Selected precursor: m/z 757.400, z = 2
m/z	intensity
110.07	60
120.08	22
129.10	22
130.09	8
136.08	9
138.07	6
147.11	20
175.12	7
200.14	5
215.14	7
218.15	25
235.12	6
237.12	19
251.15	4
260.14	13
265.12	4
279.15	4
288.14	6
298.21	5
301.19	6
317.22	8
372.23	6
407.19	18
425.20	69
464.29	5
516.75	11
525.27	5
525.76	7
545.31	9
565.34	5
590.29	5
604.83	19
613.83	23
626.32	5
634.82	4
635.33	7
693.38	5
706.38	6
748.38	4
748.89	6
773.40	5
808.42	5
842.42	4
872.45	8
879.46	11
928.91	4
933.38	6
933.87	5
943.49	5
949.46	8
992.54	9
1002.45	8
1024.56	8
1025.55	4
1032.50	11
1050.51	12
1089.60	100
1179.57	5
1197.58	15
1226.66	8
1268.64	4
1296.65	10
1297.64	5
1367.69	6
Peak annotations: 110.07: H immonium, 120.08: F immonium, 129.10: y1-H2O, 130.09: y1-NH3, 147.11: y1, 200.14: y2-H2O, 218.15: y2, 235.12: internal-HP, 251.15: internal-LH, 260.14: a2, 288.14: b2, 317.22: y3, 407.19: b3-H2O, 425.20: b3, 464.29: y4, 516.75: b9-H2O 2+, 525.27: internal-PLANE, 525.76: b9 2+, 545.31: y10 2+, 565.34: y5, 590.29: b10-H2O 2+, 604.83: y11-H2O 2+, 613.83: y11 2+, 626.32: internal-PLANET, 706.38: b6, 748.89: prec-NH3 2+, 808.42: y7, 879.46: y8, 949.46: b8, 992.54: y9, 1032.50: b9-H2O, 1050.51: b9, 1089.60: y10, 1179.57: b10-H2O, 1197.58: b10, 1226.66: y11, 1268.64: a11, 1296.65: b11, 1367.69: b12
Hits: {"C(pam)LHPLANETFVAK": "75%", "none of these": "25%"}
Measured neutral mass: 1512.785 Da

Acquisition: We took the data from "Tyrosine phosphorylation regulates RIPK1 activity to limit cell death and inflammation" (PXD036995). Sample species: Homo sapiens. The sample: strain: HEK293T; material: cells; genotype: overexpression of Flag-tagged human RIPK1; treatment: anti-Flag pull-down of Flag-RIPK1; extract: anti-Flag immunoprecipitate, in-gel tryptic digest. Digestion: trypsin. Instrument: Orbitrap Fusion; fragmentation: HCD.